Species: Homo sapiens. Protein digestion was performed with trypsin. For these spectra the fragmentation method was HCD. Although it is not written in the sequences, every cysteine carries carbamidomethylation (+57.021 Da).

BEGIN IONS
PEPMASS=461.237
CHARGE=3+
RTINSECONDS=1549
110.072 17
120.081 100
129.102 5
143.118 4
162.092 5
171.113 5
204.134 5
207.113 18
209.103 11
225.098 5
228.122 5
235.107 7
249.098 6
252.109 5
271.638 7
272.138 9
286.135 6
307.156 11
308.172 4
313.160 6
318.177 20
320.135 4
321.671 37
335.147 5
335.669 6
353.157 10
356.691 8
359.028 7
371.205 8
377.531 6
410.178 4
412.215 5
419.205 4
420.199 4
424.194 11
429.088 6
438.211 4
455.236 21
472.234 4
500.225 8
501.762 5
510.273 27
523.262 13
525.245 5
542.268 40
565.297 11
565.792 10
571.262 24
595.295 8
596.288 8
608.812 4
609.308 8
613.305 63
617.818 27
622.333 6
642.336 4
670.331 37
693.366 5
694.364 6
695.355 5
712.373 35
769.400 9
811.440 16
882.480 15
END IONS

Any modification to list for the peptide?
No, there is none to report.

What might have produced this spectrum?
FSQHAVVASHNGK
Conf.: firm, 99%
Competing matches: none found

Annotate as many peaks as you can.
ion	m/z
immonium H	110.072
immonium F	120.081
y1-H2O	129.102
internal-AV-CO	143.118
internal-AV	171.113
y2	204.134
a2	207.113
internal-HA	209.103
internal-SH	225.098
y4 2+	228.122
b2	235.107
internal-HN	252.109
y5 2+	271.638
b5 2+	286.135
y6 2+	307.156
internal-HAV	308.172
y3	318.177
internal-SQH-H2O	335.147
b6 2+	335.669
internal-SQH	353.157
y7 2+	356.691
internal-ASHN	410.178
y12 3+	412.215
internal-SQHA	424.194
y4-NH3	438.211
y4	455.236
a4	472.234
b4	500.225
y10-NH3 2+	501.762
y10 2+	510.273
y5-NH3	525.245
y5	542.268
y11-H2O 2+	565.297
y11-NH3 2+	565.792
b5	571.262
y6-H2O	595.295
y12-H2O 2+	608.812
y12-NH3 2+	609.308
y6	613.305
y12 2+	617.818
a6	642.336
b6	670.331
y7-H2O	694.364
y7	712.373
b7	769.400
y8	811.440
y9	882.480